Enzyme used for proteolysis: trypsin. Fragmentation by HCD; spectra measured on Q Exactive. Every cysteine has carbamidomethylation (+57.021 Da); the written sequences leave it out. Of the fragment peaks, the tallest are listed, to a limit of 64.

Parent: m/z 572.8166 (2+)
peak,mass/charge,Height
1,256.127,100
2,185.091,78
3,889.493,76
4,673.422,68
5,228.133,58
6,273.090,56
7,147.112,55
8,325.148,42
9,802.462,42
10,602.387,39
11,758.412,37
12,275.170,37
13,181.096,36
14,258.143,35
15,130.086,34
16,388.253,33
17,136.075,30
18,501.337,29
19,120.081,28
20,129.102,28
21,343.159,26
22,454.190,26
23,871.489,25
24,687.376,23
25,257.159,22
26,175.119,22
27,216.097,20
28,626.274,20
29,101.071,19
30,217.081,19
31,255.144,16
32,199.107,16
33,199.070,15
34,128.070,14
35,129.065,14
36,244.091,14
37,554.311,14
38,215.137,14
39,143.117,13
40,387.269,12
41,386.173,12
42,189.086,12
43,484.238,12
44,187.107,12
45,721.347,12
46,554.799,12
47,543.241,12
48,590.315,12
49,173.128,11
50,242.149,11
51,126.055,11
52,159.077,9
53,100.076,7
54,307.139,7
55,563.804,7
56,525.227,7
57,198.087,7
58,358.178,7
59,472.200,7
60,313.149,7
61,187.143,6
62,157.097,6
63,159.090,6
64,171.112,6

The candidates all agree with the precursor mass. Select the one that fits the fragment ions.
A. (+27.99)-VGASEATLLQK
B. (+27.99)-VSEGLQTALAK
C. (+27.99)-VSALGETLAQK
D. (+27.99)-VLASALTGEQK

Chosen: A ((+27.99)-VGASEATLLQK). How many b and y ions does each candidate match? 14 for A, 2 for B, 3 for C and 3 for D.

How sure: good
Fragment matches:
  147.112 y1 +K
  275.170 y2 +Q
  388.253 y3 +L
  501.337 y4 +L
  602.387 y5 +T
  673.422 y6 +A
  802.462 y7 +E
  889.493 y8 +S
  128.070 b1 +(+27.99)-V
  185.091 b2 +G
  256.127 b3 +A
  343.159 b4 +S
  472.200 b5 +E
  543.241 b6 +A
  129.102 y1-18
  130.086 y1-17
  257.159 y2-18
  258.143 y2-17
  871.489 y8-18
  325.148 b4-18
  454.190 b5-18
  525.227 b6-18
  626.274 b7-18
  100.076 a1
  157.097 a2
  228.133 a3
  563.804 precursor-18^2
  129.065 GA internal
  159.077 AS internal
  187.143 TL-28 internal
  189.086 SE-28 internal
  198.087 GAS-18 internal
  199.070 SE-18 internal
  215.137 TL internal
  216.097 GAS internal
  217.081 SE internal
  242.149 LQ internal
  101.071 imm(Q)